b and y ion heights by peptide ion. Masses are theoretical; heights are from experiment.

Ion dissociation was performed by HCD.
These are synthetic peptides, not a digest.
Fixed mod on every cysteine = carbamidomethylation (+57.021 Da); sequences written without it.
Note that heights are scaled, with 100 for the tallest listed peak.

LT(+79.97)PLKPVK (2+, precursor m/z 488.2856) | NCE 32
147.113	28	y1
246.181	3	y2
295.105	29	b2
341.237	39	y6(2+)
343.234	55	y3
471.329	16	y4
584.413	16	y5
681.466	100	y6

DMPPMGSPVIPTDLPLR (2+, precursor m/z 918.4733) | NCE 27
247.075	2	b2
498.340	4	y4
629.242	2	b6
716.274	3	b7
746.913	2	y14(2+)
795.440	100	y15(2+)
811.467	10	y7
924.551	1	y8
1025.479	2	b10
1120.672	11	y10
1207.704	2	y11
1264.726	4	y12
1492.819	6	y14

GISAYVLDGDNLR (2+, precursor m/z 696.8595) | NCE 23
171.113	13	b2
175.119	5	y1
258.145	12	b3
288.203	3	y2
329.182	16	b4
402.246	5	y3
451.241	1	y8(2+)
492.245	24	b5
517.273	4	y4
532.772	10	y9(2+)
568.291	4	y10(2+)
574.294	34	y5
591.314	33	b6
611.807	13	y11(2+)
689.321	64	y6
704.398	12	b7
802.405	100	y7
819.425	5	b8
901.474	73	y8
991.473	1	b10
1064.537	40	y9
1135.574	9	y10
1218.600	1	b12
1222.606	15	y11

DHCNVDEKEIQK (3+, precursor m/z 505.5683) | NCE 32
147.113	44	y1
253.093	100	b2
275.171	15	y2
313.621	3	b5(2+)
323.200	14	y5(2+)
371.135	2	b6(2+)
387.721	41	y6(2+)
388.255	16	y3
413.124	29	b3
445.235	8	y7(2+)
494.769	3	y8(2+)
517.298	47	y4
527.167	55	b4
551.791	5	y9(2+)
564.225	30	b9(2+)
620.767	15	b10(2+)
626.235	45	b5
631.806	44	y10(2+)
645.393	21	y5
684.796	5	b11(2+)
741.262	60	b6
774.436	16	y6
870.305	23	b7
889.463	23	y7
988.531	4	y8
998.400	3	b8
1127.442	3	b9
1240.526	2	b10

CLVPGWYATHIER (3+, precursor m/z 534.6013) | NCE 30
175.119	12	y1
274.122	61	b2
277.656	1	y4(2+)
304.162	5	y2
363.698	2	y6(2+)
373.190	22	b3
417.246	6	y3
445.230	4	y7(2+)
538.270	7	y8(2+)
554.305	13	y4
566.780	14	y9(2+)
615.307	100	y10(2+)
655.352	17	y5
664.841	19	y11(2+)
713.344	2	b6
726.389	29	y6
889.453	33	y7
1075.532	7	y8
1132.553	13	y9

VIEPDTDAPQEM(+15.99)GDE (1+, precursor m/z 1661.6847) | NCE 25
596.187	3	y5
770.357	1	b7
821.298	100	y7
841.394	9	b8
892.335	19	y8
1007.362	2	y9
1066.505	4	b10
1108.410	3	y10
1195.548	7	b11
1320.490	32	y12
1342.583	5	b12
1399.605	1	b13
1449.532	7	y13
1514.631	1	b14

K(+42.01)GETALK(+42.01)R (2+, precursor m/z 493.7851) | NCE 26
175.119	24	y1
228.134	60	b2
345.224	24	y2
357.177	60	b3
380.222	3	y6(2+)
458.225	13	b4
458.309	37	y3
529.262	9	b5
529.346	52	y4
630.393	81	y5
642.346	5	b6
759.436	74	y6
812.451	7	b7
816.457	100	y7

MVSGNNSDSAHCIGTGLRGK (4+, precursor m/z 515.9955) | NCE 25
147.113	3	y1
231.116	24	b2
318.148	2	b3
344.709	2	y7(2+)
419.556	1	y12(3+)
457.898	1	y13(3+)
481.266	3	y9(2+)
524.923	3	y15(3+)
530.341	2	y5
549.795	4	y10(2+)
562.937	10	y16(3+)
581.945	9	y17(3+)
585.314	2	y11(2+)
610.955	100	y18(3+)
619.949	2	b18(3+)
628.830	12	y12(2+)
643.978	13	y19(3+)
686.344	15	y13(2+)
688.410	6	y7
729.860	16	y14(2+)
786.881	13	y15(2+)
843.902	4	y16(2+)
872.413	5	y17(2+)
915.929	4	y18(2+)

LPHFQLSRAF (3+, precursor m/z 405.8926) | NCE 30
166.086	5	y1
211.144	1	b2
237.123	3	y2
312.169	3	b5(2+)
348.203	7	b3
393.224	6	y3
434.737	3	y7(2+)
480.257	56	y4
495.271	9	b4
503.267	83	y8(2+)
551.793	71	y9(2+)
593.341	38	y5
623.330	8	b5
721.399	37	y6
868.468	100	y7
1005.526	7	y8

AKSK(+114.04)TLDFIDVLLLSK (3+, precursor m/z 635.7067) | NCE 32
147.113	3	y1
200.139	8	b2
234.145	17	y2
347.229	17	y3
372.224	2	b6(2+)
429.738	6	b7(2+)
450.792	1	y8(2+)
460.313	20	y4
503.272	11	b8(2+)
529.309	5	b4
559.814	2	b9(2+)
573.397	25	y5
617.327	8	b10(2+)
630.357	6	b5
666.862	4	b11(2+)
672.465	23	y6
723.404	1	b12(2+)
743.441	9	b6
787.492	100	y7
858.468	27	b7
900.576	25	y8
1005.536	38	b8
1047.645	7	y9
1118.620	3	b9
1162.672	7	y10
1233.647	4	b10

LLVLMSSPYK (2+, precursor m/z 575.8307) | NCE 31
147.113	3	y1
227.175	83	b2
310.176	3	y2
326.244	24	b3
407.229	33	y3
413.212	1	y7(2+)
439.328	3	b4
494.261	13	y4
581.293	21	y5
712.333	58	y6
825.417	77	y7
924.486	100	y8
1037.570	12	y9